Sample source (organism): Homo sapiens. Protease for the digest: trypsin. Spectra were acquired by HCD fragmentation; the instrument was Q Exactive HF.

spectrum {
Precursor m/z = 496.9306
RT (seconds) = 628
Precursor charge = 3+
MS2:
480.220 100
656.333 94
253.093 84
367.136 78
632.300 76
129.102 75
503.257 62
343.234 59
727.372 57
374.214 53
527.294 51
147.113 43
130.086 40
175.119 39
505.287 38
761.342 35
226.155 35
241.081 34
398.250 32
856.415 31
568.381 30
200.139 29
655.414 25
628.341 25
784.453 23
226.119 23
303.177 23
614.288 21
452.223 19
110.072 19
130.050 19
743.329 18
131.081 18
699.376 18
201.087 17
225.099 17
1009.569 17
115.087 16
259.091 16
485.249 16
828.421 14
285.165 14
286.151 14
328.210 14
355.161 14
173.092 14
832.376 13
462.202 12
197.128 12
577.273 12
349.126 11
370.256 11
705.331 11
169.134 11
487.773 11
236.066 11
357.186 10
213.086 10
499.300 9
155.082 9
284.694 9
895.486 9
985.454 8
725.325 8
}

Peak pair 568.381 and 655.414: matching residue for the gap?
The gap is 87.033, which matches serine (S), residue mass 87.032.

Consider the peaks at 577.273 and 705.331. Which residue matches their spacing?
Gap of 128.058 observed, consistent with residue mass 128.059 for glutamine (Q).

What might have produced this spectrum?
DHNIPQESPKPVK
Chance of being right: 0.99
Lower-ranked matches: nothing close

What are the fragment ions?
imm. H: 110.07
y1-H2O: 129.10
y1-NH3: 130.09
y1: 147.11
a2: 225.10
b2: 253.09
y5++: 284.69
y6++: 328.21
y3: 343.23
b3-H2O: 349.13
int(PQE): 355.16
b3: 367.14
a4: 452.22
b4: 480.22
y9++: 505.29
y5: 568.38
b5: 577.27
y6: 655.41
b6: 705.33
y7: 784.45
y8-NH3: 895.49
y9: 1009.57

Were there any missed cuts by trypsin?
No missed cleavages.